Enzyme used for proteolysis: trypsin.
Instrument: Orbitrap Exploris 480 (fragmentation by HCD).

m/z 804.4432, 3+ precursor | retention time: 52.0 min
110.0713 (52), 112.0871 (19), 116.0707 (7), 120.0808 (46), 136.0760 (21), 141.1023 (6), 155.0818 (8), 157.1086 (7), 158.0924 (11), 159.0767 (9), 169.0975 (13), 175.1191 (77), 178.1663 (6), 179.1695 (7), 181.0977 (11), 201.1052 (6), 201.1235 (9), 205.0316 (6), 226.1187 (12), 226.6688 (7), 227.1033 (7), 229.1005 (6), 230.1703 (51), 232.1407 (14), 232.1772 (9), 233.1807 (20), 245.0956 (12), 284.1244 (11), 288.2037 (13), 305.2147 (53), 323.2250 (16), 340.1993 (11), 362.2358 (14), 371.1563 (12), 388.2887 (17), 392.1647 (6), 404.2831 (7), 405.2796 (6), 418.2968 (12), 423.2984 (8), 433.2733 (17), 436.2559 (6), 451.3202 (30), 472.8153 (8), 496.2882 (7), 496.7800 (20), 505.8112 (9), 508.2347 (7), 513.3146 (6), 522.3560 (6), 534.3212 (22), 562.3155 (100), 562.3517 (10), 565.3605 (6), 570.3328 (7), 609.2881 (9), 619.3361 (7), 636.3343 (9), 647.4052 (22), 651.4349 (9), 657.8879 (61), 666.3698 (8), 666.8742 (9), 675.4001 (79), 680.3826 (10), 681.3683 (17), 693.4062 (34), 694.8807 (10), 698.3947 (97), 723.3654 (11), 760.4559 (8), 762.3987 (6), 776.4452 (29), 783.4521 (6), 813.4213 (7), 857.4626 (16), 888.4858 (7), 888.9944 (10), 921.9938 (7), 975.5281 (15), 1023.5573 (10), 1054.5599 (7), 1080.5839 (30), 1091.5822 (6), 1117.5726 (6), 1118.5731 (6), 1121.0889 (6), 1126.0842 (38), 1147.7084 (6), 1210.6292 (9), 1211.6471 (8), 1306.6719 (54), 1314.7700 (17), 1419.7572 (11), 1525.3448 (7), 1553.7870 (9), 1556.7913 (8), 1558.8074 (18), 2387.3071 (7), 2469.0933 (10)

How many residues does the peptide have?
Its length is 20 residues.

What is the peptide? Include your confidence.
[+304.2071]-MAESLRIPEGPIDQGPAIGR - 99%

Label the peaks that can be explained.
112.0871 (immonium R-NH3) | 157.1086 (y1-H2O) | 158.0924 (y1-NH3) | 175.1191 (y1) | 226.1187 (GPA internal) | 232.1407 (y2) | 284.1244 (PEG internal) | 305.2147 (tag ion) | 436.2559 (b1) | 496.2882 (y5-NH3) | 496.7800 (b6(2+)) | 513.3146 (y5) | 570.3328 (y6) | 609.2881 (PEGPID internal) | 636.3343 (b3) | 666.3698 (b9(2+)) | 666.8742 (b9(2+) isotope) | 681.3683 (y7-NH3) | 694.8807 (b10(2+)) | 698.3947 (y7) | 723.3654 (b4) | 813.4213 (y8) | 857.4626 (b13(2+)) | 888.4858 (y17(2+)) | 888.9944 (y17(2+) isotope) | 975.5281 (b6-NH3) | 1023.5573 (y10) | 1080.5839 (y11) | 1306.6719 (y13) | 1419.7572 (y14)

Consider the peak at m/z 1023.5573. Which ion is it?
The ion observed at m/z 1023.5573 is y10. It represents the last 10 residues (PIDQGPAIGR), charge 1+.

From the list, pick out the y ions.
y1, y2, y5, y6, y7, y8, y10, y11, y13, y14 and y17.